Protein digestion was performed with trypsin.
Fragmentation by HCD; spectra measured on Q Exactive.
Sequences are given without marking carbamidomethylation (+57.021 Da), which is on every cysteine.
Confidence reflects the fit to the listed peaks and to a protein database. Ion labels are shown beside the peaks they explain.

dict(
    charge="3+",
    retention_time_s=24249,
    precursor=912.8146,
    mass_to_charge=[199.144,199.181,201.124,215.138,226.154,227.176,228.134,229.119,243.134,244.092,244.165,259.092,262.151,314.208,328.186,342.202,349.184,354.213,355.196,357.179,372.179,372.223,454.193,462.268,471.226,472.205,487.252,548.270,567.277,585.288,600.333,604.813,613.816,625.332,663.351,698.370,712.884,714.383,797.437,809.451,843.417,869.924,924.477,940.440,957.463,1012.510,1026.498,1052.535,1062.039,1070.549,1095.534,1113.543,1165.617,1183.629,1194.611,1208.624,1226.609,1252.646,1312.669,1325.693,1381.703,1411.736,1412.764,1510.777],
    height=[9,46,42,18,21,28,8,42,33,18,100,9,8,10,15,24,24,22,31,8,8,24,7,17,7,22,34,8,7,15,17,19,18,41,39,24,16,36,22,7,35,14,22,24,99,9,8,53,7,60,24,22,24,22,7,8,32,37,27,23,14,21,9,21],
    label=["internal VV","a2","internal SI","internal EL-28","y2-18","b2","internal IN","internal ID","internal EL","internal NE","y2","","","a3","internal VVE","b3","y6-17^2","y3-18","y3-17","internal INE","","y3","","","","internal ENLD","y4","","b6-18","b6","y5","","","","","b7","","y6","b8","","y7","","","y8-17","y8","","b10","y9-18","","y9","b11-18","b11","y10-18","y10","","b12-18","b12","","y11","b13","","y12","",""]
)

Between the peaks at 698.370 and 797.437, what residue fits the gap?
Difference 99.067, in line with valine (V) (residue mass 99.068).

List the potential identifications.
- IIDEGGLVNDSIVVELINENLDQPK	confident